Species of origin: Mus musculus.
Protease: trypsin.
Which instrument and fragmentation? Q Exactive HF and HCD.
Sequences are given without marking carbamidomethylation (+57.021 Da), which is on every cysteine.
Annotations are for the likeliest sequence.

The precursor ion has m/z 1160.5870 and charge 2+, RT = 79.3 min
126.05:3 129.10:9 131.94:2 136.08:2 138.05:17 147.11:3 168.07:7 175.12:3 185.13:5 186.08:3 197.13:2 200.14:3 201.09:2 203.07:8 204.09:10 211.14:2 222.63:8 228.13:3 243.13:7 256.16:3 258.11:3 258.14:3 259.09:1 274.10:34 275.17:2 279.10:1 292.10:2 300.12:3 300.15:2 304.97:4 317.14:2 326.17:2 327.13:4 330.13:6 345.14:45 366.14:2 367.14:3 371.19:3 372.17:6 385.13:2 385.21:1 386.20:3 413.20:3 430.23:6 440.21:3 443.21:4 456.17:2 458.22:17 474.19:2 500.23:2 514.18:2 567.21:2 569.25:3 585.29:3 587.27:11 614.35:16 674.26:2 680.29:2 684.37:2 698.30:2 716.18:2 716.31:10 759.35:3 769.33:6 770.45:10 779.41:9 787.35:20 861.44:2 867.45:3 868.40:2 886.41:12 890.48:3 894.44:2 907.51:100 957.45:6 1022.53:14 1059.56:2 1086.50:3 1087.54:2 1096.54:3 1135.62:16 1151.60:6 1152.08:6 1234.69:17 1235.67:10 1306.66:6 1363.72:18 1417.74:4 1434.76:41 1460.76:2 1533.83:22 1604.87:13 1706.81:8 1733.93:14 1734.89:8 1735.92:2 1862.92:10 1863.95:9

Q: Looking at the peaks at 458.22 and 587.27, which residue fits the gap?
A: That is a gap of 129.05, so it matches glutamate (E) (residue mass 129.04).

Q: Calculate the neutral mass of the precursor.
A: 2319.159 Da, i.e. (m/z − 1.00728) × 2.

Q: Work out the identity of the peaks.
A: 147.11 -> y1, 275.17 -> y2, 614.35 -> y5, 770.45 -> y6, 907.51 -> y7, 1022.53 -> y8, 1135.62 -> y9, 1234.69 -> y10, 1363.72 -> y11, 1434.76 -> y12, 1533.83 -> y13, 1604.87 -> y14, 1733.93 -> y15, 867.45 -> y15^2, 1059.56 -> y19^2, 203.07 -> b2, 274.10 -> b3, 345.14 -> b4, 458.22 -> b5, 587.27 -> b6, 716.31 -> b7, 787.35 -> b8, 886.41 -> b9, 957.45 -> b10, 1086.50 -> b11, 1706.81 -> b16, 1087.54 -> b20^2, 129.10 -> y1-H2O, 258.14 -> y2-NH3, 386.20 -> y3-H2O, 890.48 -> y7-NH3, 1417.74 -> y12-NH3, 327.13 -> b4-H2O, 440.21 -> b5-H2O, 569.25 -> b6-H2O, 698.30 -> b7-H2O, 769.33 -> b8-H2O, 868.40 -> b9-H2O, 317.14 -> a4, 430.23 -> a5, 759.35 -> a8, 1151.60 -> parent-H2O^2, 1152.08 -> parent-NH3^2, 185.13 -> internal AL, 201.09 -> internal EA, 211.14 -> internal PI, 243.13 -> internal LE, 256.16 -> internal AAL, 258.11 -> internal EQ, 300.15 -> internal EAV, 330.13 -> internal EEA, 371.19 -> internal IEQ, 372.17 -> internal LEE, 385.21 -> internal AALE, 443.21 -> internal ALEE

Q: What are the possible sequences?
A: SDAALEEAVAEVLDHRPIEQK
Posterior probability: 99%

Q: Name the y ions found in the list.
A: y1, y2, y5, y6, y7, y8, y9, y10, y11, y12, y13, y14, y15 and y19.